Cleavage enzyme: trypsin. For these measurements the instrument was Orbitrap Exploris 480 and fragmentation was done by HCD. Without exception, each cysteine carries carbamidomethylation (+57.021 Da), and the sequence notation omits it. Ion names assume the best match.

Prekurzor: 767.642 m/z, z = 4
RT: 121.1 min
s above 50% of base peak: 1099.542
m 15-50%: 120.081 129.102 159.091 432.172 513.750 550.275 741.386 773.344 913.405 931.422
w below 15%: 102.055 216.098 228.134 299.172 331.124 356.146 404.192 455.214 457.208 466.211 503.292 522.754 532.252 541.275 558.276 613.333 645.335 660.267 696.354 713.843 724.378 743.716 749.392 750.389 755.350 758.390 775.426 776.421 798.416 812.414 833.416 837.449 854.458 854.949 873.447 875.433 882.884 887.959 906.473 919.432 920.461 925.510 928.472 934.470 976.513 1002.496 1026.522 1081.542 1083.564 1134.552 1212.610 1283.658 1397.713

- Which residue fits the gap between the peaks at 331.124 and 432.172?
  Spacing 101.048 -> threonine (T), residue mass 101.048.

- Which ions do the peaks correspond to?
  102.055 is Imm-E, 120.081 is Imm-F, 216.098 is b2, 228.134 is internal LN, 299.172 is internal LNA, 331.124 is b3, 356.146 is internal PEE, 404.192 is y3, 432.172 is b4, 455.214 is internal PEEV, 532.252 is y4, 541.275 is y9-H2O²⁺, 550.275 is y9²⁺, 613.333 is internal PMIGTL, 645.335 is y5, 660.267 is b6, 696.354 is internal PEEVIQ, 755.350 is b7-H2O, 773.344 is b7, 873.447 is y7, 913.405 is b9-H2O, 931.422 is b9, 1002.496 is y8, 1081.542 is y9-H2O, 1099.542 is y9, 1212.610 is y10, 1283.658 is y11, 1397.713 is y12

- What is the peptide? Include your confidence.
  TNDTPMIGTLAGANSLLNALPEEVIQHTF
Reliability: 99%

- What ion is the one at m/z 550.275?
  The ion y9²⁺ gives the peak at m/z 550.275; it corresponds to the last 9 residues (PEEVIQHTF), charge 2+.